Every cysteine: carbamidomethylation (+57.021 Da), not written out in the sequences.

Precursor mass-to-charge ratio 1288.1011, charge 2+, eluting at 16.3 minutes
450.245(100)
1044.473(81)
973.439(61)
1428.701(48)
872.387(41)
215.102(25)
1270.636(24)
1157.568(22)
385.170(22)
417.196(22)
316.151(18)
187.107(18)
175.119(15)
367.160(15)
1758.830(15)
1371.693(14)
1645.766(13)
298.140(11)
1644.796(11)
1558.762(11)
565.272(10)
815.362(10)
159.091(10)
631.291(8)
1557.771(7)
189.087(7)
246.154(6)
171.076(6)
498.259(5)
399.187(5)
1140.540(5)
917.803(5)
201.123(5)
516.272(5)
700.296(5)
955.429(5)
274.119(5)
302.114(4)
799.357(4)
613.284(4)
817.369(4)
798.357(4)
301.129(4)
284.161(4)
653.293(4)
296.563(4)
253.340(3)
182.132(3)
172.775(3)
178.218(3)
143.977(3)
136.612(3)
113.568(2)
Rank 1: DVTSLDWNSEGTLLATGSYDGFAR
Estimated probability: 99%
Modifications: none | Elemental formula: C112H167N29O41 | Precursor error: +0.1 ppm | Share of listed intensity explained: 90% | Bond coverage: 19 of 23 | Neutral mass: 2574.188 Da
Assignments: 159.091 (W immonium), 171.076 (int(TS-H2O)), 175.119 (y1+), 187.107 (a2+), 189.087 (int(TS)), 201.123 (int(VT)), 215.102 (b2+), 246.154 (y2+), 274.119 (int(DW-CO)), 298.140 (b3-H2O+), 301.129 (int(WN)), 302.114 (int(DW)), 316.151 (b3+), 385.170 (b4-H2O+), 417.196 (int(TSLD)), 450.245 (y4+), 498.259 (b5-H2O+), 516.272 (b5+), 565.272 (y5+), 613.284 (b6-H2O+), 631.291 (b6+), 798.357 (y7-NH3+), 799.357 (b7-H2O+), 815.362 (y7+), 817.369 (b7+), 872.387 (y8+), 955.429 (y9-H2O+), 973.439 (y9+), 1044.473 (y10+), 1140.540 (y11-NH3+), 1157.568 (y11+), 1270.636 (y12+), 1371.693 (y13+), 1428.701 (y14+), 1557.771 (y15+), 1558.762 (y15+ isotope), 1644.796 (y16+), 1758.830 (y17+)

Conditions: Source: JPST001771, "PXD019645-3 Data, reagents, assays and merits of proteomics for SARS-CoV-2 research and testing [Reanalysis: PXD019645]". The sample: material: cells. The protease used was trypsin. Source instrument: Orbitrap Fusion Lumos.